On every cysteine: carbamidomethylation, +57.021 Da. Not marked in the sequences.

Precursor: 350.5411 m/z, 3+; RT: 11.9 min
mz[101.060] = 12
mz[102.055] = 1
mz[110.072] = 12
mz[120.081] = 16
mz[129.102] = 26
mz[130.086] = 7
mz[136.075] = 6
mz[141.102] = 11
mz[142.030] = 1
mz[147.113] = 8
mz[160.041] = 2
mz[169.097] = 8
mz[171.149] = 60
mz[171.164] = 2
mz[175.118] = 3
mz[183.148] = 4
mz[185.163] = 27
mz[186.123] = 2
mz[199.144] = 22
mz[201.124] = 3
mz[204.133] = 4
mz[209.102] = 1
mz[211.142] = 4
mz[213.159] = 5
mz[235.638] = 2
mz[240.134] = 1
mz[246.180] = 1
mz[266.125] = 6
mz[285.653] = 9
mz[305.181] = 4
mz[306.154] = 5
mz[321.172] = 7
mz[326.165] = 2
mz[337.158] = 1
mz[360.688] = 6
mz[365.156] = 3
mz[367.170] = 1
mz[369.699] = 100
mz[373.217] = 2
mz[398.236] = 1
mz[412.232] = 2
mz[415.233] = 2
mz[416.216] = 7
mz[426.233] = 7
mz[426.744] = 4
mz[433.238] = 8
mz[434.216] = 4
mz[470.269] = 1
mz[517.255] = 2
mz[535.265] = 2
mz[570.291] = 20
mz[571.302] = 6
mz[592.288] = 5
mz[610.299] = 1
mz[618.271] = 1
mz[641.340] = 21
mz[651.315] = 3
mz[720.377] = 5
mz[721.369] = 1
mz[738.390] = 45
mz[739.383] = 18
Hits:
1. VVIPAHQTGK (confidence 99%)
Precursor mass error: -1.4 ppm; Intensity explained: 82%; Bond coverage: 8 of 9; Source protein: Minor extracellular protease Vpr (vpr, P29141); Stretches of unproven order: none
Identified fragments: 110.072 -> immonium H | 129.102 -> y1-H2O | 130.086 -> y1-NH3 | 141.102 -> int. PA-CO | 147.113 -> y1 | 169.097 -> int. PA | 171.149 -> a2 | 183.148 -> int. IP-CO | 185.163 -> int. VI-CO | 186.123 -> y2-H2O | 199.144 -> b2 | 204.133 -> y2 | 209.102 -> int. AH | 211.142 -> int. IP | 213.159 -> int. VI | 266.125 -> int. HQ | 285.653 -> y5²⁺ | 305.181 -> y3 | 306.154 -> int. PAH | 321.172 -> y6²⁺ | 360.688 -> y7-H2O²⁺ | 367.170 -> int. HQT | 369.699 -> y7²⁺ | 373.217 -> b7²⁺ | 415.233 -> y4-H2O | 416.216 -> y4-NH3 | 426.233 -> y8²⁺ | 433.238 -> y4 | 434.216 -> int. PAHQ | 535.265 -> int. PAHQT | 570.291 -> y5 | 641.340 -> y6 | 720.377 -> y7-H2O | 721.369 -> y7-NH3 | 738.390 -> y7

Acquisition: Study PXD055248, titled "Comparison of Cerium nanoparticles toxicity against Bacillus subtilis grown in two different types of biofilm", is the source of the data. The sample is from Bacillus subtilis. Sample details: strain: NCIB3610. The enzyme used for digestion was trypsin. Note that the instrument was Q Exactive.